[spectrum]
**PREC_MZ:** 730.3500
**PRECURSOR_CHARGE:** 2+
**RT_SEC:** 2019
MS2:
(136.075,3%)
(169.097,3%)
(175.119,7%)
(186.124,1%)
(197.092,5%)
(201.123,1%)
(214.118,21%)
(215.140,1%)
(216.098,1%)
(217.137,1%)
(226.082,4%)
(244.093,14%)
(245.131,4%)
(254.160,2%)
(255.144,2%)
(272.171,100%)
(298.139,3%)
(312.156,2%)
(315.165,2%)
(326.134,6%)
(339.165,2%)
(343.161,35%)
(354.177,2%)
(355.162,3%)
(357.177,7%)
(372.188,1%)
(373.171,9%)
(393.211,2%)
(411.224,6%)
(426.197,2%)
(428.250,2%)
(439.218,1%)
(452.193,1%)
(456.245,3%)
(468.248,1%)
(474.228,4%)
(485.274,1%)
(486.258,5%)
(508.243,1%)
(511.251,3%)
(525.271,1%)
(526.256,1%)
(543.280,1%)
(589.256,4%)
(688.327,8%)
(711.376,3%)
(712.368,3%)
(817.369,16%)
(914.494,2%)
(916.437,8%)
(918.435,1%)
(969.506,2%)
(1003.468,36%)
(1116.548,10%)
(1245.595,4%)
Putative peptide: VNEISVEVDSDPR selected as M+1 - probable, 90%
PTMs: none; Monoisotopic mass: 1457.6998 Da; Matched intensity: 83%; Backbone bonds with an ion: 10 of 12; Source protein: Multifunctional protein CAD (CAD, P27708)
Explained peaks: [(175.119, "y1"), (186.124, "a2"), (197.092, "b2-NH3"), (201.123, "int. IS"), (214.118, "b2"), (216.098, "int. NE-CO"), (226.082, "int. NE-H2O"), (244.093, "int. NE"), (254.160, "y2-H2O"), (255.144, "y2-NH3"), (272.171, "y2"), (315.165, "a3"), (326.134, "b3-NH3"), (339.165, "int. NEI-H2O"), (343.161, "b3"), (357.177, "int. NEI"), (428.250, "a4"), (439.218, "b4-NH3"), (456.245, "b4"), (474.228, "y4"), (525.271, "b5-H2O"), (526.256, "b5-NH3"), (543.280, "b5"), (589.256, "y5"), (688.327, "y6"), (817.369, "y7"), (916.437, "y8"), (1003.468, "y9"), (1116.548, "y10"), (1245.595, "y11")]

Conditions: The sample originates from Homo sapiens. Cleaved with trypsin. Tandem mass spectra were obtained by HCD.